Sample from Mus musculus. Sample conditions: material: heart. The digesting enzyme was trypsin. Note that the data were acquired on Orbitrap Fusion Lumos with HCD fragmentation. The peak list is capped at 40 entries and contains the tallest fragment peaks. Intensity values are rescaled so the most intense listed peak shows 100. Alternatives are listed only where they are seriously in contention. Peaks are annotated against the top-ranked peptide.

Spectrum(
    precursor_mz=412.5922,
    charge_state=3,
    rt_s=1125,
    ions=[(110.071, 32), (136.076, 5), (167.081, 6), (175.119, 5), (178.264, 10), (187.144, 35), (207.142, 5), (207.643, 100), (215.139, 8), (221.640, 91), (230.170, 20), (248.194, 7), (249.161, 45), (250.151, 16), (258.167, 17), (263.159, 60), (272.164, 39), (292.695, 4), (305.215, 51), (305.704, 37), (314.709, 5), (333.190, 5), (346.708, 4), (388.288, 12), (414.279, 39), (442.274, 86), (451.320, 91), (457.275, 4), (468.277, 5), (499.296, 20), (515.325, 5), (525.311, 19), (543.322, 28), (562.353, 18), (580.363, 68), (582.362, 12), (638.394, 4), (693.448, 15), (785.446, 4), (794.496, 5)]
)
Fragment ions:
  451.320 y(1) +K[TMTpro]
  580.363 y(2) +E
  693.448 y(3) +L
  794.496 y(4) +T
  785.446 b(7)
  562.353 y(2)-H2O
  638.394 b(6)-H2O
  305.215 intact tag
Top candidate: QLLSTLEK[TMTpro] [90%]
Modifications: a TMTpro tag on K8
Calculated monoisotopic mass: 1234.7457 Da
Explained intensity: 24%
Cleavages seen: 4 of 7
Source protein: Myosin-14 (Myh14, Q6URW6)
Residues: 1462-1469
Protein's organism: Mus musculus